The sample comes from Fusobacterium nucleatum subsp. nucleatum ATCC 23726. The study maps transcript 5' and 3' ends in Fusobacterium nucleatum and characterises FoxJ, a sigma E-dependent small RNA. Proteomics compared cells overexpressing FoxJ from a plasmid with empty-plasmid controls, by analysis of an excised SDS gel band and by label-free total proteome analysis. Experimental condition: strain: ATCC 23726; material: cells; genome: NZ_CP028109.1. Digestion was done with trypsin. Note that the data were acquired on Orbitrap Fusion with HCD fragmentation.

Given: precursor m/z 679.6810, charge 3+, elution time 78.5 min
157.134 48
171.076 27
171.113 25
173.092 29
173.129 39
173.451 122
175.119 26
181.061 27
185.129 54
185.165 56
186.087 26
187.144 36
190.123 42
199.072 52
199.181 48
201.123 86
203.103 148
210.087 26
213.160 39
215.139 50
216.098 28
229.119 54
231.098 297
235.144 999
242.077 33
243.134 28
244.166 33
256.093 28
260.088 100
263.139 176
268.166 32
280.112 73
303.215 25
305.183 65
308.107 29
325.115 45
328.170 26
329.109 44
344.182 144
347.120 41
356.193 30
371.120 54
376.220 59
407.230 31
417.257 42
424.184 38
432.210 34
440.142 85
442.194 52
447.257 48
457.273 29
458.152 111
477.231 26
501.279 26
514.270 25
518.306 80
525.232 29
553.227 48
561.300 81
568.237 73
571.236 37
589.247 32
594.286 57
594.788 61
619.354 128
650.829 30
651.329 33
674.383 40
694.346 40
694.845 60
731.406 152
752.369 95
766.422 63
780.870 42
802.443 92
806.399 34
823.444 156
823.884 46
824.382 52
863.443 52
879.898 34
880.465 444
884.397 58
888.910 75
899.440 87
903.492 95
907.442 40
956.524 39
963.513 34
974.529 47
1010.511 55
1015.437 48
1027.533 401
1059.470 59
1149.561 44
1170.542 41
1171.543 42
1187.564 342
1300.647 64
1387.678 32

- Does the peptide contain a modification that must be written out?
  Nope.

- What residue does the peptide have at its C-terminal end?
  Residue: lysine (K).

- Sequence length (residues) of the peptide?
  Residue count: 21.

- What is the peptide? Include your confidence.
  TELLGGNTNYATAGLNAAGTK - 99%

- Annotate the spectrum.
  m/z 231.098: b2
m/z 731.406: y8
m/z 203.103: a2
m/z 344.182: b3
m/z 903.492: y10
m/z 802.443: y9
m/z 561.300: y6
m/z 305.183: y3
m/z 376.220: y4
m/z 447.257: y5
m/z 974.529: y11
m/z 674.383: y7
m/z 956.524: y11-H2O

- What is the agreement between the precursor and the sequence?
  Taking 679.6798 as the calculated m/z, the error equals +1.8 ppm.

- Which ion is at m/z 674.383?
  That's y7 at m/z 674.383, in other words the last 7 residues (LNAAGTK), charge 1+.

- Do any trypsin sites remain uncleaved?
  No site was missed.